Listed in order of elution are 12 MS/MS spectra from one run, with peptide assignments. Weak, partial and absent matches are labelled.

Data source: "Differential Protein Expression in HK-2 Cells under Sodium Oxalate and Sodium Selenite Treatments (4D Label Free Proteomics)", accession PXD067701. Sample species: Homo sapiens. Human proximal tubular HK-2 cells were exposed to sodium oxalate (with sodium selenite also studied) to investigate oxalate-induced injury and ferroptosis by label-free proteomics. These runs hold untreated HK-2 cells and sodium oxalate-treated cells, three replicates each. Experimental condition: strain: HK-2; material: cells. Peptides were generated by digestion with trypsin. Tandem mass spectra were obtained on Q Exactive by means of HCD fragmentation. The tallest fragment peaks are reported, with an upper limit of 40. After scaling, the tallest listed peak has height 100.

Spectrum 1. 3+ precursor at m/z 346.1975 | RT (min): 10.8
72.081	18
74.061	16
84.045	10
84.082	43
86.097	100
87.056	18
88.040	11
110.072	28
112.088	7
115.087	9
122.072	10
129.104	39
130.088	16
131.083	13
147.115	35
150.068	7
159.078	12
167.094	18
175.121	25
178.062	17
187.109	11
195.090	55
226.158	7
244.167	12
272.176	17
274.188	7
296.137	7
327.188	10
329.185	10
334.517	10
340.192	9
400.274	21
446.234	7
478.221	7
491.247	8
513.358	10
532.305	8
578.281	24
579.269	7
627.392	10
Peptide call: GHTNNLRPK (prob. 99%)
Assignments:
86.097  immonium L/I
195.090  b2
84.082  immonium K-NH3
129.104  y1-H2O
147.115  y1
110.072  immonium H
400.274  y3
167.094  a2
87.056  immonium N
74.061  y1++
130.088  y1-NH3
244.167  y2
627.392  y5
327.188  y8+++
513.358  y4
340.192  precursor-H2O+++
226.158  y2-H2O
112.088  immonium R-NH3
296.137  b3

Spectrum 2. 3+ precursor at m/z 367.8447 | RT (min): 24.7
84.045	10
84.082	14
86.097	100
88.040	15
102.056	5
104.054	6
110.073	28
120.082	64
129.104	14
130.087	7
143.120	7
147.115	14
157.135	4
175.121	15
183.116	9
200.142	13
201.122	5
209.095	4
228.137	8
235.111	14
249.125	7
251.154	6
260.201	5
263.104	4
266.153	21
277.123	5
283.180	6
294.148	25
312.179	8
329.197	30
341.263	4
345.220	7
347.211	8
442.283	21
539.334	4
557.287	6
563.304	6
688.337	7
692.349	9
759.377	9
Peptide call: FDFEEMKR (prob. 65%)
Assignments:
120.082  immonium F
175.121  y1
88.040  immonium D
235.111  a2
84.082  immonium K-NH3
84.045  immonium E-H2O
692.349  y5
563.304  y4
104.054  immonium M
102.056  immonium E
263.104  b2

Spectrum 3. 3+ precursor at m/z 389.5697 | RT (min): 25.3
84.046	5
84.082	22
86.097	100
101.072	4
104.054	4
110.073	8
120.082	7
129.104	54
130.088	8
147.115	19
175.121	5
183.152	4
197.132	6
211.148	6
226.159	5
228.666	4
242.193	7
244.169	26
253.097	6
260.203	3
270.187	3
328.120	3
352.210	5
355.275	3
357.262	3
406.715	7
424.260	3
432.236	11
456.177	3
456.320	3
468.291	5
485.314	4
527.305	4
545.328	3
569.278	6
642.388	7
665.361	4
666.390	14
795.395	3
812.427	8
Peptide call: IKLPDDQIPK (prob. 99%)
Assignments:
86.097  immonium L/I
129.104  y1-H2O
244.169  y2
84.082  immonium K-NH3
147.115  y1
812.427  y7
130.088  y1-NH3
406.715  y7++
242.193  b2
211.148  int LP
84.046  immonium Q-NH3
468.291  y4-NH3
226.159  y2-H2O
485.314  y4
183.152  int LP-CO
527.305  y9++
665.361  b6-NH3
101.072  immonium Q
355.275  b3
328.120  int PDD
456.177  int PDDQ
795.395  y7-NH3

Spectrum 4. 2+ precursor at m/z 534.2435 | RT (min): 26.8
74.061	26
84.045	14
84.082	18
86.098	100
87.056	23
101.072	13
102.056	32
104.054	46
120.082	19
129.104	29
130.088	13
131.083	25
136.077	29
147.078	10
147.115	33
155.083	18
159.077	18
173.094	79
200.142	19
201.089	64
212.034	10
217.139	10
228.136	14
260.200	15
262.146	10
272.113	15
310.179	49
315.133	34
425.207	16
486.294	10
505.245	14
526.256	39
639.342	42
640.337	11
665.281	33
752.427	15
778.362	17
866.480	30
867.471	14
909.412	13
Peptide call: GTMIC[+57.0215]GWDK (prob. 99%)
Assignments:
86.098  immonium L/I
104.054  immonium M
147.115  y1
665.281  y5
129.104  y1-H2O
74.061  immonium T
131.083  a2
84.082  immonium K-NH3
159.077  b2
778.362  y6
272.113  b3-H2O
505.245  y4
909.412  y7
130.088  y1-NH3
262.146  y2

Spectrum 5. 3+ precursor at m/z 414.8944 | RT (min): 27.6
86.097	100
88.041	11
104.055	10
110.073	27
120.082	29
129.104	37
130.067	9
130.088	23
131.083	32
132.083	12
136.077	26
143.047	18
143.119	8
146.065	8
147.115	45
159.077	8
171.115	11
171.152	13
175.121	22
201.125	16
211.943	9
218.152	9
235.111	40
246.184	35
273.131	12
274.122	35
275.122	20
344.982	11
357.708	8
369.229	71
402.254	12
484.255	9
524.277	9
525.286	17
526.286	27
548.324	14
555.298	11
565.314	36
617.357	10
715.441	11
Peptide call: SADMSHVALLAK (prob. 30%)
Assignments:
86.097  immonium L/I
147.115  y1
129.104  y1-H2O
131.083  a2
110.073  immonium H
130.088  y1-NH3
201.125  y2-NH3
88.041  immonium D
104.055  immonium M
218.152  y2
159.077  b2

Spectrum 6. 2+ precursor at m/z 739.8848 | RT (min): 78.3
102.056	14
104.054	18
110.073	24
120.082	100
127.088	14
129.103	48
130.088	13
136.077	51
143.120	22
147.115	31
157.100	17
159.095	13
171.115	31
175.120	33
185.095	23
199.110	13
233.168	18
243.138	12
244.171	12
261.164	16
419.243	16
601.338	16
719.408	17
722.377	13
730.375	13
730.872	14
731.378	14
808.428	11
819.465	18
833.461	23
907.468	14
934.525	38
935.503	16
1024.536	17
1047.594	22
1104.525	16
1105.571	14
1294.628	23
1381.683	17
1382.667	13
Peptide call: PSSC[+57.0215]LTNFLLNGR (prob. 99%)
Assignments:
120.082  immonium F
934.525  y8
175.120  y1
833.461  y7
185.095  b2
1047.594  y9
1381.683  y12
157.100  a2
719.408  y6
731.378  precursor-H2O++ 13C
730.872  precursor-H2O++

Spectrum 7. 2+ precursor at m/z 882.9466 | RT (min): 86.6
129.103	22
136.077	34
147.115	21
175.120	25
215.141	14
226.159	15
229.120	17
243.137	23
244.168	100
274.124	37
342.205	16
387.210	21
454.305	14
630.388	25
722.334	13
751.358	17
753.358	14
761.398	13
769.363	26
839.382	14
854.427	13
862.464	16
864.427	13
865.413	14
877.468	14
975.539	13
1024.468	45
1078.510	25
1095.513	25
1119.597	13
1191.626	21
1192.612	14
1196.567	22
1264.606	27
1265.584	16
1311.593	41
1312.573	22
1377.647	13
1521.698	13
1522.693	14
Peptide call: IC[+57.0215]IIWDLQSC[+57.0215]QATR at M+1 (prob. 85%)
Assignments:
274.124  b2
1078.510  y9
175.120  y1
387.210  b3
722.334  y6

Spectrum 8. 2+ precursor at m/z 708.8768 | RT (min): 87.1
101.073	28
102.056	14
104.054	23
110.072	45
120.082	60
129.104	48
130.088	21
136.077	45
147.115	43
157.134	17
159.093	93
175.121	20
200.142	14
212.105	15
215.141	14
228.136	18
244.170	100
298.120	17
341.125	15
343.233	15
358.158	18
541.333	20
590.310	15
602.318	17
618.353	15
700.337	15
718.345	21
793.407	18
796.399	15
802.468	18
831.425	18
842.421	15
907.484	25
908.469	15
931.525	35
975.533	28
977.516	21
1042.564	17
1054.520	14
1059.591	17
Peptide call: GNWQEALQFVPK (prob. 99%)
Assignments:
244.170  y2
159.093  immonium W
120.082  immonium F
129.104  y1-H2O
147.115  y1
931.525  y8
101.073  immonium Q
130.088  y1-NH3
802.468  y7
358.158  b3
1059.591  y9
1042.564  y9-NH3
618.353  y5
341.125  b3-NH3
343.233  y3
102.056  immonium E

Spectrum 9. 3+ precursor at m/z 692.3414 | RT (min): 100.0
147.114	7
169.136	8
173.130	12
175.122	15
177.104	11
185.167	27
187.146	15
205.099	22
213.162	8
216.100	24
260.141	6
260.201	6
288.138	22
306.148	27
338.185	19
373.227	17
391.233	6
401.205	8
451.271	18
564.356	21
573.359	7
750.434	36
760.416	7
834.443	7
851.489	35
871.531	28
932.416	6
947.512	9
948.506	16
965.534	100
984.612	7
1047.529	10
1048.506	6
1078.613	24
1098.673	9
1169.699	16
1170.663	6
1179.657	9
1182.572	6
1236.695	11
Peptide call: IVGFFDDSFSEAHSEFLK (prob. 35%)
Assignments:
185.167  a2
1047.529  y9
213.162  b2
147.114  y1
260.201  y2
260.141  y4-NH3++

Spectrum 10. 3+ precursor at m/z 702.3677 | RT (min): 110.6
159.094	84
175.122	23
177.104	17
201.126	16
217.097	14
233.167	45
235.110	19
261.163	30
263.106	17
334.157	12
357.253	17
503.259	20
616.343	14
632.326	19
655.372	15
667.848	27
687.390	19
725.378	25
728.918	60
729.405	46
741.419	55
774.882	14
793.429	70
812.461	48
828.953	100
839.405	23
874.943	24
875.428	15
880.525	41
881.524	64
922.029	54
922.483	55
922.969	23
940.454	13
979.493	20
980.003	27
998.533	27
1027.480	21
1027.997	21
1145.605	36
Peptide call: FDWAEFRPIQQALAQER (prob. 99%)
Assignments:
828.953  y14++
159.094  immonium W
793.429  y13++
728.918  y12++
980.003  y16++ 13C
175.122  y1
979.493  y16++
503.259  y4
235.110  a2
687.390  y6
263.106  b2
655.372  y11++
616.343  y5

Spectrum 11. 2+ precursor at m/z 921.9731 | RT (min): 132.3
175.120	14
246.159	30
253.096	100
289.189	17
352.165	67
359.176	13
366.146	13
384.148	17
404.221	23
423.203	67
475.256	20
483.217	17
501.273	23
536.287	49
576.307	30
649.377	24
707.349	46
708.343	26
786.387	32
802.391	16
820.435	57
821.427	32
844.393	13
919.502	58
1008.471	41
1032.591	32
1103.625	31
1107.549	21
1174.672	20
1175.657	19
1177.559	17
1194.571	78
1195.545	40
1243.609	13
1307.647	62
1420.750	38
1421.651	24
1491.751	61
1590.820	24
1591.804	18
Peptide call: DHVALLSVFQAWDDAR (prob. 99%)
Assignments:
253.096  b2
1194.571  y10
352.165  b3
423.203  b4
1307.647  y11
1491.751  y13
536.287  b5
1008.471  y8
1420.750  y12
246.159  y2
1590.820  y14
649.377  b6
1107.549  y9
1177.559  y10-NH3
175.120  y1

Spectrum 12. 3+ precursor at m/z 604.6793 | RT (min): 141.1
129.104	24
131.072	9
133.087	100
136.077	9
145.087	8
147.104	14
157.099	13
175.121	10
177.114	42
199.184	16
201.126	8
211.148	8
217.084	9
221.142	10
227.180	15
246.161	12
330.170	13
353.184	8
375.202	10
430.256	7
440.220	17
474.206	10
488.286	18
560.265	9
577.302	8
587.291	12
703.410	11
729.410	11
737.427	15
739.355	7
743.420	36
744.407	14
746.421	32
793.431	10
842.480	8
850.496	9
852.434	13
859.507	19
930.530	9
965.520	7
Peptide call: GVVQELQQAISK[+43.0058]LEAR (prob. 80%)
Assignments:
746.421  y6
129.104  a2
859.507  y7
488.286  y4
157.099  b2
246.161  y2
375.202  y3
175.121  y1
930.530  y8
842.480  y7-NH3
430.256  y7++